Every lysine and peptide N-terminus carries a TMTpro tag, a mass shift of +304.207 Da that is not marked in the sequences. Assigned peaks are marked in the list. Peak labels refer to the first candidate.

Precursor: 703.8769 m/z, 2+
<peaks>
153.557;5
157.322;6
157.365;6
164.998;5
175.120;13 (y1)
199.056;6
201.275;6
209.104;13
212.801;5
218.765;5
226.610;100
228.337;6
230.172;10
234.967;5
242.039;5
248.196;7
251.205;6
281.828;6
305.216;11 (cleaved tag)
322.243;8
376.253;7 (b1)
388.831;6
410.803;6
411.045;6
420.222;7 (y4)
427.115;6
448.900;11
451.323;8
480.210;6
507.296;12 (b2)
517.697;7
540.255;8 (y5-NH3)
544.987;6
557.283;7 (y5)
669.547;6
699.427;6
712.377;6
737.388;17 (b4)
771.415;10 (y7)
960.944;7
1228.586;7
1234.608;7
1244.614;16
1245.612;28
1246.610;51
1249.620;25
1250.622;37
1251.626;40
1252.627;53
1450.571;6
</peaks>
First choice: AMETLHASSR, 90%
Modified residues: only the fixed ones | Cleavages seen: 7 of 9 | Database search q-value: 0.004 | From protein: Gamma-aminobutyric acid type B receptor subunit 2 (Gabbr2, Q80T41) | Residues: 371-380 | Organism: Mus musculus | Order not shown by the fragments: A7-S9

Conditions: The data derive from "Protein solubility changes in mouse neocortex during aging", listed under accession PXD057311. Taxon: Mus musculus. Peptides were produced with trypsin as the protease. The spectra come from Orbitrap Exploris 480, and fragmentation was by HCD.